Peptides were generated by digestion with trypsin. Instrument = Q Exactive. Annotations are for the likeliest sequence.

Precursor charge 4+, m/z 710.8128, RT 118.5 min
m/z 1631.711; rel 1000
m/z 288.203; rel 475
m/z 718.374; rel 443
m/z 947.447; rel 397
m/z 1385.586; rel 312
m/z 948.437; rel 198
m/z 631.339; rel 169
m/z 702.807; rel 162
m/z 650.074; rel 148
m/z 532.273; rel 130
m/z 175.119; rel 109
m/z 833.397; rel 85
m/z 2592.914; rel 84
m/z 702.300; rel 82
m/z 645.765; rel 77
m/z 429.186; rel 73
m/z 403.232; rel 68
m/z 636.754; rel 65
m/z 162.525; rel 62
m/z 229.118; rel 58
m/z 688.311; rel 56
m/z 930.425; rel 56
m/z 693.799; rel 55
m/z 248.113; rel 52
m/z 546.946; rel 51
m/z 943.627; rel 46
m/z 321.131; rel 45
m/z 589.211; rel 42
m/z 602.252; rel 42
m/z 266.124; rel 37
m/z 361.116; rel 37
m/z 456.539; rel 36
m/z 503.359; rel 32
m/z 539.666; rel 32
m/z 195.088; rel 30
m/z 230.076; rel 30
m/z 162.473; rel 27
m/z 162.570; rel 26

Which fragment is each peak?
ion	m/z
y(1) +R	175.12
y(2) +L	288.20
y(3) +D	403.23
y(4) +E	532.27
y(5) +V	631.34
y(6) +S	718.37
y(7) +D	833.40
y(8) +N	947.45
b(2) +HG	195.09
b(3) +A	266.12
b(4) +Y	429.19
b(11)^2	602.25
b(12)^2 +S	645.77
b(13)^2 +L	702.30
b(15) +ID	1631.71
y(8)-NH3	930.43
b(3)-H2O	248.11
b(12)-H2O^2	636.75
b(13)-H2O	1385.59
b(13)-NH3^2	693.80
ID internal	229.12
ND internal	230.08
C[+57.0215]EA internal	361.12

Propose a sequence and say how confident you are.
HGAYGKNDC[+57.0215]EASLIDMMNDSVEDLR (very strong, 99%)